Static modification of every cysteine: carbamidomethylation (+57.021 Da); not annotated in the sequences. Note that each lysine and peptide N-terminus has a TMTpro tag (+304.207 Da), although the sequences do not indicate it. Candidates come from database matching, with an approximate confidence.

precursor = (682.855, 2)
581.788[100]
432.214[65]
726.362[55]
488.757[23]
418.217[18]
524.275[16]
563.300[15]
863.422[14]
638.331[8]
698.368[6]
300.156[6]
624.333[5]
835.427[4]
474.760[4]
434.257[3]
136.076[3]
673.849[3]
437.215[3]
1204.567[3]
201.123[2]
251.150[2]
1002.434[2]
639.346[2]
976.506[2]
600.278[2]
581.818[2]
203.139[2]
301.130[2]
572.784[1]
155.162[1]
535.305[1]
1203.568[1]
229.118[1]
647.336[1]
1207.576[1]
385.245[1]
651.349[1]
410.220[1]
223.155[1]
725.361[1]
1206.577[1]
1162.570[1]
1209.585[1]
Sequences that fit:
1. EEYHLADLA | 99%
Modified residues: only the fixed ones; Molecular formula: C55[13C]7H94N12[15N]2O20; Calculated monoisotopic mass: 1363.6944 Da; Matched intensity: 88%; Backbone bonds with an ion: 8 of 8; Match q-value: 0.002; Specificity: one end was not made by the enzyme; Order not shown by the fragments: none
Fragment ions:
mz,ion
581.788,b7++
432.214,b4++
726.362,b3
488.757,b5++
524.275,b6++
563.300,b2
863.422,b4
638.331,b8++
698.368,a3
300.156,y3-H2O
835.427,a4
434.257,b1
136.076,Imm-Y
673.849,p-H2O++
437.215,int(HLAD)
201.123,int(DL-CO)
251.150,int(HL)
639.346,y6
976.506,b5
203.139,y2
301.130,int(YH)
572.784,b7-H2O++
535.305,a2
229.118,int(DL)
223.155,int(HL-CO)
1162.570,b7

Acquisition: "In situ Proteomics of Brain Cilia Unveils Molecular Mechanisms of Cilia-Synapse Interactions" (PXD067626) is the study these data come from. The sample was taken from Mus musculus. Sample conditions: extract: streptavidin-enriched biotinylated proteins; fraction: fraction 2. Proteins were proteolysed with trypsin. Ions fragmented via HCD.